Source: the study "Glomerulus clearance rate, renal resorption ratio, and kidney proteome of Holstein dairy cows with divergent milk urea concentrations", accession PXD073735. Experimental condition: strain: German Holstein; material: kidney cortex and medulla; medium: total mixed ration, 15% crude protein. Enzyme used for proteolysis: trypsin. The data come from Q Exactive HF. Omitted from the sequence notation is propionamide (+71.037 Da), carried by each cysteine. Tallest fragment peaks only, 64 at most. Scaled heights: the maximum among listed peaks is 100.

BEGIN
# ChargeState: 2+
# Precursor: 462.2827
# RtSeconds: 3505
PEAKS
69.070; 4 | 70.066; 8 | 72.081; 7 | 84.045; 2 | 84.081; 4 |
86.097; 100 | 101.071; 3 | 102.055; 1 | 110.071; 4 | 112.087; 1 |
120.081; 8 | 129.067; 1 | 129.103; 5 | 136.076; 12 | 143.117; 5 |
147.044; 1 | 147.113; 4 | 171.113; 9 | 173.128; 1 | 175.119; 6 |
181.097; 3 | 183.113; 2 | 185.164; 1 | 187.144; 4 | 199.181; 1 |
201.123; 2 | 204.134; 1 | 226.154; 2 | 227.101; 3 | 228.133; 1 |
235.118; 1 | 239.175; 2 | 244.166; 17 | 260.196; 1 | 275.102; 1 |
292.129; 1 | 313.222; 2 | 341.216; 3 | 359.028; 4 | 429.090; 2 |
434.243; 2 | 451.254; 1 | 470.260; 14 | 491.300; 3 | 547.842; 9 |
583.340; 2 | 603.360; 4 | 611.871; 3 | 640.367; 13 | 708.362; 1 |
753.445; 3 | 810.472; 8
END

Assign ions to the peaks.
* 86.097 = immonium L/I
* 244.166 = y2
* 470.260 = y4
* 640.367 = y6
* 171.113 = b2
* 70.066 = immonium P
* 810.472 = y8
* 129.103 = y1-H2O
* 143.117 = a2
* 147.113 = y1
* 84.081 = immonium K-NH3
* 341.216 = b4
* 753.445 = y7
* 227.101 = int. PE
* 84.045 = immonium E-H2O
* 226.154 = y2-H2O
* 583.340 = y5
* 313.222 = a4
* 228.133 = int. GIG
* 102.055 = immonium E

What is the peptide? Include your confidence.
IGIGLPEPK
Confidence: very high, 99%